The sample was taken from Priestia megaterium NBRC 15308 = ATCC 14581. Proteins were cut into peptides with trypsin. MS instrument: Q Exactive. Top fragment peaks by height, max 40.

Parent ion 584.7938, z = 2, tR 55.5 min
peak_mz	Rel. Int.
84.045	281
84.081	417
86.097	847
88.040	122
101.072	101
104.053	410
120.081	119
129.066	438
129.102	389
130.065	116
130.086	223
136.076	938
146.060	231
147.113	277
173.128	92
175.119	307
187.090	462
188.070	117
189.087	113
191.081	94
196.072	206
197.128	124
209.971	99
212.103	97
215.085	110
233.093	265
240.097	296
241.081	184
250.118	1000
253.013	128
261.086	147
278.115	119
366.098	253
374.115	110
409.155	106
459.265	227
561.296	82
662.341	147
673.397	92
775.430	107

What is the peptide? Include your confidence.
NYMSTIINGR
How sure: 98%

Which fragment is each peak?
175.12 -> y1, 459.27 -> y4, 673.40 -> y6, 278.12 -> b2, 409.16 -> b3, 261.09 -> b2-NH3, 250.12 -> a2, 189.09 -> int(ST), 86.10 -> immonium L/I, 104.05 -> immonium M, 136.08 -> immonium Y

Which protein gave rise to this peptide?
DNA mismatch repair protein MutL (mutL, A0A0B6AKD4), residues 247 to 256.